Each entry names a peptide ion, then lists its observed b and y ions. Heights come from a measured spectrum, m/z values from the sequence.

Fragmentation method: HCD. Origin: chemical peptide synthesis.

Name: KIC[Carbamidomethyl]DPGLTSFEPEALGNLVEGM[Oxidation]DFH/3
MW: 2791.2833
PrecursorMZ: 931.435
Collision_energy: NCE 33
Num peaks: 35
156.077 100 y1
242.186 6 b2
303.145 51 y2
336.163 4 b6++
392.705 3 b7++
402.217 13 b3
418.172 26 y3
443.229 6 b8++
517.244 68 b4
560.279 4 b10++
565.208 5 y4
622.229 76 y5
624.800 16 b11++
671.318 27 b6
673.326 6 b12++
737.848 13 b13++
751.272 74 y6
772.856 17 y14++
773.366 34 b14++
784.402 40 b7
829.908 8 b15++
850.340 73 y7
858.419 8 b16++
885.450 26 b8
915.441 4 b17++
963.424 17 y8
971.983 8 b18++
972.482 34 b9
1077.467 11 y9
1119.550 19 b10
1134.488 41 y10
1247.573 9 y11
1248.593 75 b11
1318.610 4 y12
1545.725 9 b14

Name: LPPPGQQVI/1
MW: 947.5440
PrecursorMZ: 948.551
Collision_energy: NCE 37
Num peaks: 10
132.102 2 y1
211.144 18 b2
308.197 8 b3
359.229 1 y3
405.250 2 b4
641.362 18 y6
718.388 1 b7
738.414 100 y7
817.457 1 b8
835.467 26 y8

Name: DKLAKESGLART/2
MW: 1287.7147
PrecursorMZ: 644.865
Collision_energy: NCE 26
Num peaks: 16
120.066 28 y1
244.129 19 b2
357.213 20 b3
415.224 11 b8++
428.250 34 b4
517.309 15 y5
523.304 61 y10++
556.345 18 b5
585.336 48 b11++
587.351 100 y11++
604.341 32 y6
733.384 67 y7
772.420 13 b7
861.479 52 y8
932.516 70 y9
1045.600 33 y10